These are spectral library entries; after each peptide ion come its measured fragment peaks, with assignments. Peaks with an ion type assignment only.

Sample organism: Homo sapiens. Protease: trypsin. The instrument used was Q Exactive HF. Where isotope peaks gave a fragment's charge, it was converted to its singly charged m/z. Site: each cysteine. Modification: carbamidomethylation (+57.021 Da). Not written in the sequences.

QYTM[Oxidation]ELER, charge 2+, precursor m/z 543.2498
<pre>
[101.071, 11] a1
[136.076, 19] imm Y
[175.119, 55] y1
[264.134, 35] a2
[274.119, 22] b2-18
[304.162, 34] y2
[376.150, 20] b3-17
[417.246, 49] y3
[528.279, 19] y4-18
[546.289, 75] y4
[629.326, 40] y5-64
[693.324, 40] y5
[730.374, 100] y6-64
[776.361, 14] y6-18
[794.372, 90] y6
[957.436, 10] y7
</pre>
Confidence: almost certain